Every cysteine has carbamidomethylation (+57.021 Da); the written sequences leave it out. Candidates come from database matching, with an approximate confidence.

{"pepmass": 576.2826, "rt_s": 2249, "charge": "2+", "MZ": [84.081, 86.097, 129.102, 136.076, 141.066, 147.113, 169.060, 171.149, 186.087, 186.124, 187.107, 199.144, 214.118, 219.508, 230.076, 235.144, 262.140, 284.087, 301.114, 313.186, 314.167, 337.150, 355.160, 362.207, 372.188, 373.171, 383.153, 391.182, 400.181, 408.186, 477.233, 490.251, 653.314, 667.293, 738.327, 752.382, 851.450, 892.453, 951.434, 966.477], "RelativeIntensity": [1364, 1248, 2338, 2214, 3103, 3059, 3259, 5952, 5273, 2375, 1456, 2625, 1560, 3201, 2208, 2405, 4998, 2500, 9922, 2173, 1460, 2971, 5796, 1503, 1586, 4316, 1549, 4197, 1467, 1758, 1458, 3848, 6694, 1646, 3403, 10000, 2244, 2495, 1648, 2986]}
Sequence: ANDVVYVEDK [confident]
Modified residues: none
Chemical formula: C50H78N12O19
Calculated mass: 1150.5506 Da
Precursor mass error: +0.0 ppm
Bonds covered: 8 of 9
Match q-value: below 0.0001
Precursor neutral mass: 1150.551 Da
Order taken from the database: A1-N2
Fragment ions:
mz,ion
84.081,K-NH3 immonium
129.102,y1-H2O
136.076,Y immonium
147.113,y1
169.060,b2-NH3
171.149,internal VV-CO
186.087,b2
199.144,internal VV
230.076,internal ND
262.140,y2
284.087,b3-NH3
301.114,b3
362.207,internal VVY
372.188,a4
373.171,y3-H2O
383.153,b4-NH3
391.182,y3
400.181,b4
477.233,internal DVVY
490.251,y4
653.314,y5
752.382,y6
851.450,y7
966.477,y8

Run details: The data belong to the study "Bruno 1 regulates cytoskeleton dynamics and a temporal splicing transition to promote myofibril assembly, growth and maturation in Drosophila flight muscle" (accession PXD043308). Source species: Drosophila melanogaster. Proteolysis: trypsin. The measurements used Q Exactive HF as the mass spectrometer and HCD for fragmentation.